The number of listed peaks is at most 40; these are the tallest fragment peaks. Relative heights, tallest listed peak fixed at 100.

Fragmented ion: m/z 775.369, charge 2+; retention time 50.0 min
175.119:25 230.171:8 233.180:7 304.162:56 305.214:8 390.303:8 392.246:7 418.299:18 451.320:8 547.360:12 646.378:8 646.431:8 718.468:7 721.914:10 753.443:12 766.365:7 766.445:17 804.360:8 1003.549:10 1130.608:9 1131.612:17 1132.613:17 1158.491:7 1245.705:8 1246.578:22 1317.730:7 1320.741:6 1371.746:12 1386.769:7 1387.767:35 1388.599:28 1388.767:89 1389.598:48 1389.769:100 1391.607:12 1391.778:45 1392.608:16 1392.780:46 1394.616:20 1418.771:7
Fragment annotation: 304.162 y2; 175.119 y1; 1246.578 b8; 305.214 whole tag; 766.365 parent-H2O++; 1158.491 y9; 392.246 b1
Peptide call: (+304.21)-SFMTSIC(+57.02)DER, probability 0.55
Observed mass: 1548.723 Da

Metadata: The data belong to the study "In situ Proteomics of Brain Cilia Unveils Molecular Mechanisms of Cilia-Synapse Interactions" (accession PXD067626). Derived from Mus musculus. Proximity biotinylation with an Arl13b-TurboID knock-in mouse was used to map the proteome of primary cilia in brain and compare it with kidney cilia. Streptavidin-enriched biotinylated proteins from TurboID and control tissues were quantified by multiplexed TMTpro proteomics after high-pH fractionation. The sample: extract: streptavidin-enriched biotinylated proteins; fraction: fraction 6. Enzymatic digestion was performed using trypsin. The peptide ions were fragmented by HCD.